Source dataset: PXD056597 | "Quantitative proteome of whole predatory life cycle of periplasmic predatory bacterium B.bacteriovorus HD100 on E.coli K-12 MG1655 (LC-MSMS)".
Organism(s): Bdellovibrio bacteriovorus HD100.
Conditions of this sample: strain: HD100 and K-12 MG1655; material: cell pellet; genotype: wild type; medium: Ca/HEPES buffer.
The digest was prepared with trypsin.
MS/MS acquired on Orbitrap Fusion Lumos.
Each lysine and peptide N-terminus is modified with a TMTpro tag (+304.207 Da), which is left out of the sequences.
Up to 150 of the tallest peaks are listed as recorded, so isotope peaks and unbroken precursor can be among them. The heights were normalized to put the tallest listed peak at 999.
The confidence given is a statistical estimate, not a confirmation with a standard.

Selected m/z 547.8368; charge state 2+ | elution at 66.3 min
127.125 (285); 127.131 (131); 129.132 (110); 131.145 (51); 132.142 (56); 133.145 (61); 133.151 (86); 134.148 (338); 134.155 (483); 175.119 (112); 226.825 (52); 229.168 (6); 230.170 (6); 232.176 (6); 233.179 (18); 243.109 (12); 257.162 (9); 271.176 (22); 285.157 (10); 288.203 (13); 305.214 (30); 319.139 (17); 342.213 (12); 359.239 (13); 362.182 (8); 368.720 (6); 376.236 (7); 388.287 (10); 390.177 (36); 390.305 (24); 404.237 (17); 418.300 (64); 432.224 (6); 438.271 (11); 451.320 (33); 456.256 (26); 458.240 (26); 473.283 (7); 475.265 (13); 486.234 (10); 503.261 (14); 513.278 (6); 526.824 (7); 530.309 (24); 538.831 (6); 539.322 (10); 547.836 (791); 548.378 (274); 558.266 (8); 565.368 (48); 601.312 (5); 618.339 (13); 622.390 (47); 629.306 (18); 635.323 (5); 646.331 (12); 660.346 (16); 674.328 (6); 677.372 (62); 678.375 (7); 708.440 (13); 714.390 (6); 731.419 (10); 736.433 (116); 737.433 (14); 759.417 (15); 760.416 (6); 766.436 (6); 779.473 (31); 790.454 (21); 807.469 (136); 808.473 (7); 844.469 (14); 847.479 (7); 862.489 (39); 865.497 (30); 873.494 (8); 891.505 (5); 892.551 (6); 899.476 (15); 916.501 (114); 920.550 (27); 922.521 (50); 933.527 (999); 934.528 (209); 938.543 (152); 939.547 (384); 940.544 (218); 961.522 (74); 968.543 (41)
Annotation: 547.836 precursor²⁺, 134.155 reporter ion, 134.148 reporter ion, 127.125 reporter ion, 807.469 b5, 127.131 reporter ion, 736.433 b4, 175.119 y1, 129.132 reporter ion, 133.151 reporter ion, 418.300 b1, 677.372 y6, 133.145 reporter ion, 132.142 reporter ion, 131.145 reporter ion, 565.368 b2, 622.390 b3, 390.177 FGNA internal, 779.473 a5, 305.214 intact tag, 920.550 b6, 456.256 y4-NH3, 530.309 y5, 390.305 a1, 271.176 y2-NH3, 790.454 b5-NH3, 319.139 FGN internal, 660.346 y6-NH3, 737.433 b4 isotope, 708.440 a4, 288.203 y2, 359.239 y3, 243.109 GNA internal, 342.213 y3-NH3, 539.322 precursor-NH3²⁺, 808.473 b5 isotope, 473.283 y4, 678.375 y6 isotope, 513.278 y5-NH3, 538.831 precursor-H2O²⁺
Peptide: LFGNAIR, probability 0.99
Chemical formula: C44[13C]7H84N12[15N]2O12; Monoisotopic mass: 1093.6569 Da; Mass error: +2.0 ppm; Share of listed intensity explained: 53%; Bond coverage: 6 of 6; Protein match: Putative serine proteinase (Bd3079, Q6MIS0)